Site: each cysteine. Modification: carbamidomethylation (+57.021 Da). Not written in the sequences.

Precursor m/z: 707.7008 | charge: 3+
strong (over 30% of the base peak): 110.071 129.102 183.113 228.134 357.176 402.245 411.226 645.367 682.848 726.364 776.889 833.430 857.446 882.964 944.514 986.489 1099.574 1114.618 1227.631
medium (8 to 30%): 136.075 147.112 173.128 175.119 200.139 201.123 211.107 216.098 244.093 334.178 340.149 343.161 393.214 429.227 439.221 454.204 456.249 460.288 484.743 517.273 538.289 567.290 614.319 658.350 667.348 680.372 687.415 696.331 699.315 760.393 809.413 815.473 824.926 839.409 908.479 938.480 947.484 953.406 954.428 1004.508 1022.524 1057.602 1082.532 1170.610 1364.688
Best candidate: LNEVITSHGAIEPDKDNIR [high, 99%]
Precursor mass error: -2.6 ppm
Explained intensity: 70%
Cleavages seen: 17 of 18
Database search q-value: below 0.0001
Source protein: Glycylpeptide N-tetradecanoyltransferase 2 (Nmt2, O70311)
Location: 161-179
Taxon: Mus musculus
Precursor neutral mass: 2120.081 Da
Annotation:
857.446	y7
833.430	y15++
228.134	b2
1227.631	y11
357.176	b3
645.367	y5
776.889	y14++
682.848	y12++
986.489	y8
110.071	imm. H
1099.574	y9
882.964	y16++
402.245	y3
726.364	y13++
411.226	int(AIEP)
429.227	y7++
244.093	int(NE)
947.484	y17++
211.107	b2-NH3
175.119	y1
343.161	int(NEV)
1170.610	y10
1004.508	y18++
340.149	b3-NH3
439.221	b4-NH3
200.139	a2
614.319	y11++
456.249	b4
1364.688	y12
517.273	y4
760.393	y6
216.098	int(NE-CO)
938.480	y17-H2O++
484.743	y8-H2O++
1022.524	b10

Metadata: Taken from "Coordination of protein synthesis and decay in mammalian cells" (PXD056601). The specimen is from Mus musculus. The proteins underwent trypsin digestion. Tandem mass spectra were obtained on Orbitrap Exploris 480 by means of HCD fragmentation.